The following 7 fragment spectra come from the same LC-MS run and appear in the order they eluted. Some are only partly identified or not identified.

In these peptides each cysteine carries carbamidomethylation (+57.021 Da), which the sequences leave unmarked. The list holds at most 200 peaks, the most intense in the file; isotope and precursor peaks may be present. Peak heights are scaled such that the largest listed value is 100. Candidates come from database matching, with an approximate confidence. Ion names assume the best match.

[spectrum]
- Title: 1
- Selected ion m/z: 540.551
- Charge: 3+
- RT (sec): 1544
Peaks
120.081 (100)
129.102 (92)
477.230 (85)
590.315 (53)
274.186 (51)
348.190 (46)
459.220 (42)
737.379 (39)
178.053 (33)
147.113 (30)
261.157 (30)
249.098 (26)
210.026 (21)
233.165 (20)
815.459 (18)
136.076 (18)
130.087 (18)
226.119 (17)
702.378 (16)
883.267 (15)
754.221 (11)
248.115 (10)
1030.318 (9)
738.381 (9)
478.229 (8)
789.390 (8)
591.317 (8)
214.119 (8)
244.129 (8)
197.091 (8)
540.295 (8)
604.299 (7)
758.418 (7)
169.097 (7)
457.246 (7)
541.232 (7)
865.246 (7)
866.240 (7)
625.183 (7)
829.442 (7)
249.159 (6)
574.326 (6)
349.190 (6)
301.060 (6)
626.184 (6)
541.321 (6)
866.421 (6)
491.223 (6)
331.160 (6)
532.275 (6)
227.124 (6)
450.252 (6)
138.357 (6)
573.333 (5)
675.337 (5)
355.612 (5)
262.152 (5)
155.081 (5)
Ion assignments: 147.113 -> y1 +K, 261.157 -> y2 +N, 348.190 -> y3 +S, 477.230 -> y4 +E, 590.315 -> y5 +I, 737.379 -> y6 +F, 866.421 -> y7 +E, 214.119 -> b2 +VN, 457.246 -> b4 +KD, 625.183 -> b5 +D[Cation:Fe], 754.221 -> b6 +E, 883.267 -> b7 +E, 1030.318 -> b8 +F, 129.102 -> y1-H2O, 130.087 -> y1-NH3, 244.129 -> y2-NH3, 331.160 -> y3-NH3, 459.220 -> y4-H2O, 197.091 -> b2-NH3, 865.246 -> b7-H2O, 120.081 -> imm F, 478.229 -> y4 13C, 591.317 -> y5 13C, 738.381 -> y6 13C
What it could be:
- VNKDDEEFIESNK, carrying an iron(III) ion in place of three protons (+52.911 Da) at an undetermined site 0.90
Neutral mass: 1618.631 Da

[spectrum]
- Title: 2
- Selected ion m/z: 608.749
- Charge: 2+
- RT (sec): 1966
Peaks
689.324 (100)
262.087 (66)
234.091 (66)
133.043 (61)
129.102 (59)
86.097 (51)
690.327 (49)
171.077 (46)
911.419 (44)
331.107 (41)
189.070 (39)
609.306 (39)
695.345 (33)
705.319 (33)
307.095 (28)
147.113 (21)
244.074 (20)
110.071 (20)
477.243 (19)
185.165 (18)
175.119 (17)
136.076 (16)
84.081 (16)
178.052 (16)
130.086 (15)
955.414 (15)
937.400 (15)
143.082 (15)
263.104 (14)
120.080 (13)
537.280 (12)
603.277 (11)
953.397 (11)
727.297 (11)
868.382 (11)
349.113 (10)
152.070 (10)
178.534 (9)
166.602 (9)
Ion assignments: 147.113 -> y1 +K, 477.243 -> y4 +GSW, 705.319 -> y6 +P[Oxidation]D, 868.382 -> y7 +Y, 955.414 -> y8 +S, 262.087 -> b2 +CT, 349.113 -> b3 +S, 129.102 -> y1-H2O, 130.086 -> y1-NH3, 937.400 -> y8-H2O, 244.074 -> b2-H2O, 331.107 -> b3-H2O, 133.043 -> a1, 234.091 -> a2, 84.081 -> imm K-NH3, 136.076 -> imm Y
What it could be:
- CTSYP[Oxidation]DGSWK 0.50
- CTSYPDGSW[Oxidation]K 0.20
- none of these 0.30
Neutral mass: 1215.483 Da

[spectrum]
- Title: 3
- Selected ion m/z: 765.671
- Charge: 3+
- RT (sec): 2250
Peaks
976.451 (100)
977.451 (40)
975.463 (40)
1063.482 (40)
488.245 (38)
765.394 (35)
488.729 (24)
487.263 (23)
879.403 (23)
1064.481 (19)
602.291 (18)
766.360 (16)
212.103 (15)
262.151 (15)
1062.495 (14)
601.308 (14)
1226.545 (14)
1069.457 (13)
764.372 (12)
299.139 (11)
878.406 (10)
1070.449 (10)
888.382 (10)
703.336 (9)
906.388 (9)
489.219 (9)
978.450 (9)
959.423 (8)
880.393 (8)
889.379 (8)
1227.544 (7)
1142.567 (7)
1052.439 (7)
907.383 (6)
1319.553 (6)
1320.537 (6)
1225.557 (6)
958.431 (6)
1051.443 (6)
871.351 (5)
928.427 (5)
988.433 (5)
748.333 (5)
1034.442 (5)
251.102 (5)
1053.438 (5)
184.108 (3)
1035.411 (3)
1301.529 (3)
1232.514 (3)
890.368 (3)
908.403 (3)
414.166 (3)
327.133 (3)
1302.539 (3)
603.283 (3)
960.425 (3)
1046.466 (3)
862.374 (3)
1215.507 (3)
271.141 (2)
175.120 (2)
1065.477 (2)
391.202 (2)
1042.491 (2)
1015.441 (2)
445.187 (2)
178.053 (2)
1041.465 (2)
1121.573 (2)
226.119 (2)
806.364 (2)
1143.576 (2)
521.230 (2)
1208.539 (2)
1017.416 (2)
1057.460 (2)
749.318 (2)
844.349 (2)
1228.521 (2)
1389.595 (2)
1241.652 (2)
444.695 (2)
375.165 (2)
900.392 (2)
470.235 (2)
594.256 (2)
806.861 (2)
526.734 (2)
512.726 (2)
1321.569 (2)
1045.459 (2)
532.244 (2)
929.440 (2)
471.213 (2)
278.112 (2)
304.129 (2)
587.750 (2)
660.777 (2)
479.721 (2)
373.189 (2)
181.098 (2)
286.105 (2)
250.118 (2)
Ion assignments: 175.120 -> y1 +R, 262.151 -> y2 +S, 488.245 -> y4 +PQ[Deamidated], 602.291 -> y5 +N, 879.403 -> y7 +NY, 976.451 -> y8 +P, 488.729 -> y8++, 1063.482 -> y9 +S, 532.244 -> y9++, 1226.545 -> y10 +Y, 1389.595 -> y11 +Y, 391.202 -> b3 +FN[Deamidated]K, 748.333 -> b6 +NNE, 906.388 -> b8 +GT, 1069.457 -> b9 +Y, 1232.514 -> b10 +Y, 1319.553 -> b11 +S, 1017.416 -> b17++, 470.235 -> y4-H2O, 471.213 -> y4-NH3, 862.374 -> y7-NH3, 958.431 -> y8-H2O, 959.423 -> y8-NH3, 479.721 -> y8-H2O++, 1045.459 -> y9-H2O, 1046.466 -> y9-NH3, 1208.539 -> y10-H2O, 373.189 -> b3-H2O, 888.382 -> b8-H2O, 444.695 -> b8-H2O++, 445.187 -> b8-NH3++, 1051.443 -> b9-H2O, 1052.439 -> b9-NH3, 1215.507 -> b10-NH3, 1301.529 -> b11-H2O, 878.406 -> a8, 1041.465 -> a9, 184.108 -> internal PN-CO, 212.103 -> internal PN, 250.118 -> internal NY-CO, 251.102 -> internal YS, 278.112 -> internal NY, 299.139 -> internal YY-CO, 327.133 -> internal YY, 375.165 -> internal PNY, 414.166 -> internal YYS, 889.379 -> b8-H2O 13C, 960.425 -> y8-NH3 13C, 977.451 -> y8 13C, 978.450 -> y8 13C2, 1053.438 -> b9-NH3 13C, 1064.481 -> y9 13C, 1065.477 -> y9 13C2, 1227.544 -> y10 13C, 1302.539 -> b11-H2O 13C
What it could be:
- FN[Deamidated]KNNEGTYYSPNYNPQ[Deamidated]SR 0.35
- FN[Deamidated]KNNEGTYYSPNYN[Deamidated]PQSR 0.25
- FNKN[Deamidated]NEGTYYSPNYNPQ[Deamidated]SR 0.10
- FNKNN[Deamidated]EGTYYSPNYNPQ[Deamidated]SR 0.10
- none of these 0.20
Neutral mass: 2293.991 Da

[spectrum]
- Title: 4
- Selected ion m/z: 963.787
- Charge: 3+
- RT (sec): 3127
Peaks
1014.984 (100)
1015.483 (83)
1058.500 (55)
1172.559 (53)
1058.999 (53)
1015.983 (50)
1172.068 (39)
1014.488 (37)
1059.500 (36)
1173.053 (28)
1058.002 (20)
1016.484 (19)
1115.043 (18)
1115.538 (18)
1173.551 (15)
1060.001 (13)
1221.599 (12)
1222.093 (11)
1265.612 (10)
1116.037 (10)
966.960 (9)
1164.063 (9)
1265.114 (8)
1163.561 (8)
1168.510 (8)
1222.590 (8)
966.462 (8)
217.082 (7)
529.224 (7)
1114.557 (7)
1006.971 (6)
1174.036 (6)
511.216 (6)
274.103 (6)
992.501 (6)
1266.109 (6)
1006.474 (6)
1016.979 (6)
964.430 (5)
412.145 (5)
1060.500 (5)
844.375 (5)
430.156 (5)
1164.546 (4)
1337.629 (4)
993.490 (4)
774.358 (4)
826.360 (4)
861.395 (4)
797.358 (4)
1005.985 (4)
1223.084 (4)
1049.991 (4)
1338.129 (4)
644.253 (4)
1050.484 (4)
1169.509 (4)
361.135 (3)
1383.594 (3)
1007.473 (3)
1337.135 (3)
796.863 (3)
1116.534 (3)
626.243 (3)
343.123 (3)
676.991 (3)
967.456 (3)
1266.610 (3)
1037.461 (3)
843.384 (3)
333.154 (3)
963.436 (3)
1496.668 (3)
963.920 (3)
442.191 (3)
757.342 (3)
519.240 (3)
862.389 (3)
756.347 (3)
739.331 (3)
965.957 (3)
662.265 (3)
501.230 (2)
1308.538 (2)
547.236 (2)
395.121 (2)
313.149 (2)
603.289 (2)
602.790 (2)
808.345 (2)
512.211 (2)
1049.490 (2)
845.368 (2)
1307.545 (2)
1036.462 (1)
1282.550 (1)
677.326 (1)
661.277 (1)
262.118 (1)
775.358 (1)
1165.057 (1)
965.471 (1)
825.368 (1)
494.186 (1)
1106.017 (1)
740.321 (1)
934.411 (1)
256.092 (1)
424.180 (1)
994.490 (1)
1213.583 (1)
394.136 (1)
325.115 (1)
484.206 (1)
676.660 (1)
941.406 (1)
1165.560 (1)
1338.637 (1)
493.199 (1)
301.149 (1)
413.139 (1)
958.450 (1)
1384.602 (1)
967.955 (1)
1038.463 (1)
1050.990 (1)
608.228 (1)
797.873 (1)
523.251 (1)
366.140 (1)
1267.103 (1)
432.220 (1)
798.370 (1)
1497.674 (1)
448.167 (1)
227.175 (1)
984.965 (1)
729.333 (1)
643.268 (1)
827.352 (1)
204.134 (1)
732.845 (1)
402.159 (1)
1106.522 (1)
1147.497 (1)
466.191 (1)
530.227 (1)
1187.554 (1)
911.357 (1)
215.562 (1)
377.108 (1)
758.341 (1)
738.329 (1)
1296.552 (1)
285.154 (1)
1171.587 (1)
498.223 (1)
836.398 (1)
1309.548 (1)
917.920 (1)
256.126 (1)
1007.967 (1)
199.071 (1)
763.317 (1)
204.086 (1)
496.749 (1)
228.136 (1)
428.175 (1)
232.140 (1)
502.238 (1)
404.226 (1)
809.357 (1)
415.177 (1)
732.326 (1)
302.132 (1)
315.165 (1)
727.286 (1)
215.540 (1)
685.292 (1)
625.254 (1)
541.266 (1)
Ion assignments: 232.140 -> y2 +GR, 993.490 -> y8, 603.289 -> y10++ +PD, 732.845 -> y12++ +CV, 796.863 -> y13++ +Q, 917.920 -> y15++ +LE, 966.462 -> y16++ +P, 1014.984 -> y17++ +P, 1058.500 -> y18++ +S, 1115.043 -> y19++ +L, 1172.068 -> y20++ +N, 1221.599 -> y21++ +V, 1265.114 -> y22++ +S, 1337.135 -> y24++ +GS, 217.082 -> b2 +SE, 274.103 -> b3 +G, 361.135 -> b4 +S, 448.167 -> b5 +S, 547.236 -> b6 +V, 661.277 -> b7 +N, 774.358 -> b8 +L, 861.395 -> b9 +S, 958.450 -> b10 +P, 1187.554 -> y10-H2O, 1005.985 -> y17-H2O++, 1006.474 -> y17-NH3++, 1049.490 -> y18-H2O++, 1049.991 -> y18-NH3++, 1163.561 -> y20-NH3++, 199.071 -> b2-H2O, 256.092 -> b3-H2O, 343.123 -> b4-H2O, 430.156 -> b5-H2O, 529.224 -> b6-H2O, 643.268 -> b7-H2O, 644.253 -> b7-NH3, 756.347 -> b8-H2O, 757.342 -> b8-NH3, 843.384 -> b9-H2O, 844.375 -> b9-NH3, 519.240 -> a6, 228.136 -> internal NL, 301.149 -> internal SVN, 315.165 -> internal NLS, 530.227 -> b6-H2O 13C, 758.341 -> b8-NH3 13C, 775.358 -> b8 13C, 797.358 -> y13++ 13C, 966.960 -> y16++ 13C, 967.456 -> y16++ 13C2, 967.955 -> y16++ 13C3, 994.490 -> y8 13C, 1006.971 -> y17-NH3++ 13C, 1007.473 -> y17-NH3++ 13C2, 1007.967 -> y17-NH3++ 13C3, 1015.483 -> y17++ 13C, 1015.983 -> y17++ 13C2, 1016.484 -> y17++ 13C3, 1050.484 -> y18-NH3++ 13C, 1050.990 -> y18-NH3++ 13C2, 1058.999 -> y18++ 13C, 1059.500 -> y18++ 13C2, 1060.001 -> y18++ 13C3, 1115.538 -> y19++ 13C, 1116.037 -> y19++ 13C2, 1116.534 -> y19++ 13C3, 1164.063 -> y20-NH3++ 13C, 1222.093 -> y21++ 13C, 1222.590 -> y21++ 13C2, 1223.084 -> y21++ 13C3, 1265.612 -> y22++ 13C, 1266.109 -> y22++ 13C2, 1266.610 -> y22++ 13C3, 1337.629 -> y24++ 13C, 1338.129 -> y24++ 13C2, 1338.637 -> y24++ 13C3
What it could be:
- SEGSSVNLSPPLEQCVPDRGQQYQ[Deamidated]GR 0.30
- SEGSSVNLSPPLEQCVPDRGQ[Deamidated]QYQGR 0.25
- SEGSSVNLSPPLEQCVPDRGQQ[Deamidated]YQGR 0.25
- none of these 0.20
Neutral mass: 2888.339 Da

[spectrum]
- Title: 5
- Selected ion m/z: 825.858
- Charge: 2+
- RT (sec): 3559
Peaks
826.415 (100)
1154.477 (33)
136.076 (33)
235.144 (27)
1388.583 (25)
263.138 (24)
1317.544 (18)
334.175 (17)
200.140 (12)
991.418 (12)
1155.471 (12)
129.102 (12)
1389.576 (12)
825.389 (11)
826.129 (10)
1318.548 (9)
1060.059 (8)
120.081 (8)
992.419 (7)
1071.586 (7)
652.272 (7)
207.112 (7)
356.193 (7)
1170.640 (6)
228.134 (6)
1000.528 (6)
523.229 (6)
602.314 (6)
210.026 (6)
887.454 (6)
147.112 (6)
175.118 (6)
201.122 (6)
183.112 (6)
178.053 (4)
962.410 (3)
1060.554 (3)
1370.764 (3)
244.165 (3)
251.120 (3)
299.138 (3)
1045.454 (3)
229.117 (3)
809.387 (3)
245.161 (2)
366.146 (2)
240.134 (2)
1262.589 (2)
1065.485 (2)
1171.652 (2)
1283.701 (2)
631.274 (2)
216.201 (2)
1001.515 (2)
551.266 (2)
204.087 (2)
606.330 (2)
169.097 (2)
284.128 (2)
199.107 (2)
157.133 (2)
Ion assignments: 175.118 -> y1 +R, 523.229 -> y4 +SCT, 652.272 -> y5 +E, 991.418 -> y8 +N[Ammonia-loss]LE, 1154.477 -> y9 +Y, 1317.544 -> y10 +Y, 1388.583 -> y11 +A, 263.138 -> b2 +VY, 334.175 -> b3 +A, 235.144 -> a2, 136.076 -> imm Y, 992.419 -> y8 13C, 1155.471 -> y9 13C, 1318.548 -> y10 13C, 1389.576 -> y11 13C
What it could be:
- VYAYYN[Ammonia-loss]LEESCTR 0.70
- none of these 0.30
Neutral mass: 1649.701 Da

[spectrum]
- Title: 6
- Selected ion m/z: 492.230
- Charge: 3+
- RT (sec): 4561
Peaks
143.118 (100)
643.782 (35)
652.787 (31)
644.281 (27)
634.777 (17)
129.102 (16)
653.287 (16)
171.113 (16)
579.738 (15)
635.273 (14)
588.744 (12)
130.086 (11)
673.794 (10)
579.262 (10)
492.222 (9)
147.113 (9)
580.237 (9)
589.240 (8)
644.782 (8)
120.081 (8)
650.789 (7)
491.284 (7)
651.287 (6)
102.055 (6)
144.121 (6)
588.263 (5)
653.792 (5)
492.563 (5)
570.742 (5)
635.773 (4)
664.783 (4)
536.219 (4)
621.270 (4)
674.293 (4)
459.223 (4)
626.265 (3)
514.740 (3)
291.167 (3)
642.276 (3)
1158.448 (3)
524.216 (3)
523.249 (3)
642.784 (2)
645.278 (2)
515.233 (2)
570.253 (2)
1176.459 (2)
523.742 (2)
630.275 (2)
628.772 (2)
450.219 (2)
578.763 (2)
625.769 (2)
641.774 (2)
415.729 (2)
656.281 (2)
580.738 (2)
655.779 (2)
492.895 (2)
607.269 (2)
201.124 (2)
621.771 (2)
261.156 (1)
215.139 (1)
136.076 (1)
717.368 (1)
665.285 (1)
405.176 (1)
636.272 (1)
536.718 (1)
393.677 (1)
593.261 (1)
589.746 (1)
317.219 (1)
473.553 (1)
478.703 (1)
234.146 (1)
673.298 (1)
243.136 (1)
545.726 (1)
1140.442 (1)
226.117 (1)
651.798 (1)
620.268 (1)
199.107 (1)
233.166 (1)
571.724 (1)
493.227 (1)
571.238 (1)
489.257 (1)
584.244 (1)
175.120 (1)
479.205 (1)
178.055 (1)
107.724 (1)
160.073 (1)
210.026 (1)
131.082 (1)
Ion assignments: 147.113 -> y1 +K, 234.146 -> y2 +S, 291.167 -> y3 +G, 523.742 -> y9++, 588.263 -> y10++ +E, 652.787 -> y11++ +E, 171.113 -> b2 +GL, 129.102 -> y1-H2O, 130.086 -> y1-NH3, 514.740 -> y9-H2O++, 515.233 -> y9-NH3++, 579.262 -> y10-H2O++, 643.782 -> y11-H2O++, 143.118 -> a2, 201.124 -> internal SL, 215.139 -> internal LE-CO, 243.136 -> internal LE, 102.055 -> imm E, 120.081 -> imm F, 144.121 -> a2 13C, 644.281 -> y11-H2O++ 13C, 644.782 -> y11-H2O++ 13C2, 645.278 -> y11-H2O++ 13C3, 653.287 -> y11++ 13C, 653.792 -> y11++ 13C2
What it could be:
- GLEEELQFSLGSK plus a calcium ion in place of two protons (+37.947 Da), site not determined 0.90
Neutral mass: 1473.668 Da

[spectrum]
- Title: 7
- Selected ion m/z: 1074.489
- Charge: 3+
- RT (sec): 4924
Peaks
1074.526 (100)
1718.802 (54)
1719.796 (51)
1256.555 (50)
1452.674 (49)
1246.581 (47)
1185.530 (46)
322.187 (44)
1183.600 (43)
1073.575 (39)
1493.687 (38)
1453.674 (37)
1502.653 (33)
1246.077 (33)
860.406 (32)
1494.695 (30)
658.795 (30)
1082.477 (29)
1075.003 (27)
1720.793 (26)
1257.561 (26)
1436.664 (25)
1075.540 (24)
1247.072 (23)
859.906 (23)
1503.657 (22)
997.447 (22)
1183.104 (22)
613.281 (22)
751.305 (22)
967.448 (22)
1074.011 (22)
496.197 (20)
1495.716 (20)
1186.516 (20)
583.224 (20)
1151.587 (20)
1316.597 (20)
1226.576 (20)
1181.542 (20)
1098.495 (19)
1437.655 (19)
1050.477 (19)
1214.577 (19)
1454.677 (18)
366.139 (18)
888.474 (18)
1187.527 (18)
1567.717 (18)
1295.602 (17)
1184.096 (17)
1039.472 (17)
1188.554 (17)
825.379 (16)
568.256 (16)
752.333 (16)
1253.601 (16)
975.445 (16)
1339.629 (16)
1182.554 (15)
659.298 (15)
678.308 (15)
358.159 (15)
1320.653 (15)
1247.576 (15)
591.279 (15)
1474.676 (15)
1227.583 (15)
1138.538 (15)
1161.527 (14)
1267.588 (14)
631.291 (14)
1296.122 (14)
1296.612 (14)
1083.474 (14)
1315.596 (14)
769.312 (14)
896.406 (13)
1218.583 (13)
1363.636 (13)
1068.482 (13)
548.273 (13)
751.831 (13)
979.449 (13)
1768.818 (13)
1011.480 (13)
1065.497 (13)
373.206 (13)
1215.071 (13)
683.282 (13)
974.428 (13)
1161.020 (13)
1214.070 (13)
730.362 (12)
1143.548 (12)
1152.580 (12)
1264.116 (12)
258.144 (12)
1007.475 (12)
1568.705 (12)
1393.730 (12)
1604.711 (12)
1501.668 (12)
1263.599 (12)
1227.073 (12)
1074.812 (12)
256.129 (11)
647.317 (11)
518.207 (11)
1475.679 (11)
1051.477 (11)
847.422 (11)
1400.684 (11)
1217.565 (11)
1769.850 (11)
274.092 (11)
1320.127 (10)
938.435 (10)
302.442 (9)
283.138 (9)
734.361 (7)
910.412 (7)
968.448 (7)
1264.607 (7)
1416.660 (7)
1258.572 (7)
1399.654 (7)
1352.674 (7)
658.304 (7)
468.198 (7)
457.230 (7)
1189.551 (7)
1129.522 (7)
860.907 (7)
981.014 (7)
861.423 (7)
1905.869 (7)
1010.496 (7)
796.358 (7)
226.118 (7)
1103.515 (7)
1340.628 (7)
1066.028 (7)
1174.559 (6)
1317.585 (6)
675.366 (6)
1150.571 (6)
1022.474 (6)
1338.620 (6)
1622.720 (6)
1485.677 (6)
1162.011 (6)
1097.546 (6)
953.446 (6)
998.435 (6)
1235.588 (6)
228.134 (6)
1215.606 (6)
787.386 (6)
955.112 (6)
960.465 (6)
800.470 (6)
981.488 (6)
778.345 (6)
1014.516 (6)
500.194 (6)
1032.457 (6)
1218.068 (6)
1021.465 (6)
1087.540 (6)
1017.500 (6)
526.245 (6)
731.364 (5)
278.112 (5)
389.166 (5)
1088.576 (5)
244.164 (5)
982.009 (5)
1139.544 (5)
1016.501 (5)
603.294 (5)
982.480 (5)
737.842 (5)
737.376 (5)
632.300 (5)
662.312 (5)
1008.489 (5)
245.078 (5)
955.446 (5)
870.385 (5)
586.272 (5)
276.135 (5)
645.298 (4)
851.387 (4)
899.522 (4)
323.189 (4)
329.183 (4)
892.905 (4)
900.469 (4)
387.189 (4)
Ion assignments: 591.279 -> y4, 678.308 -> y5 +S, 825.379 -> y6 +F, 896.406 -> y7 +A, 967.448 -> y8 +A, 1082.477 -> y9 +D, 1181.542 -> y10 +V, 1339.629 -> y12 +SA, 1436.664 -> y13 +P, 1493.687 -> y14 +G, 1718.802 -> y16 +PQ, 859.906 -> y16++, 1226.576 -> y22++, 496.197 -> b4, 583.224 -> b5 +S, 769.312 -> b6 +W, 979.449 -> b8 +PI, 1050.477 -> b9 +A, 1316.597 -> b11 +HQ[Deamidated], 658.795 -> b11++, 1502.653 -> b12 +W, 751.831 -> b12++, 892.905 -> b15++ +PQG, 1315.596 -> b24++, 258.144 -> y2-H2O, 387.189 -> y3-H2O, 1604.711 -> y15-NH3, 851.387 -> y16-NH3++, 1217.565 -> y22-H2O++, 751.305 -> b6-H2O, 1032.457 -> b9-H2O, 468.198 -> a4, 1068.482 -> precursor-NH3+++, 256.129 -> internal PSA, 283.138 -> internal PQG, 322.187 -> internal IAH, 734.361 -> internal PIAHQ[Deamidated]W, 323.189 -> internal IAH 13C, 659.298 -> b11++ 13C, 752.333 -> b12++ 13C, 860.406 -> y16++ 13C, 860.907 -> y16++ 13C2, 968.448 -> y8 13C, 1051.477 -> b9 13C, 1083.474 -> y9 13C, 1182.554 -> y10 13C, 1218.068 -> y22-H2O++ 13C, 1227.073 -> y22++ 13C, 1227.583 -> y22++ 13C2, 1340.628 -> y12 13C, 1494.695 -> y14 13C, 1503.657 -> b12 13C, 1719.796 -> y16 13C, 1720.793 -> y16 13C2
What it could be:
- DGWHSWPIAHQ[Deamidated]WPQGPSAVDAAFSWEEK selected as M+1 0.90
Chemical formula: C150H198N38O43; Neutral mass: 3220.445 Da (M+1 peak); Stretches of unproven order: D1-H4, P7-I8, H10-Q11, P13-Q14, S17-A18, W25-K28

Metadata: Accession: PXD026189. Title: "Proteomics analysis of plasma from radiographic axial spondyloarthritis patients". Species of origin: Homo sapiens. Plasma depleted of six abundant proteins (Hu6 affinity cartridge), short SDS-PAGE migration, single band excised, trypsin digestion, label-free LC-MS/MS on Q Exactive HF. Digestion enzyme: trypsin. Measurements were performed with Q Exactive HF as the instrument.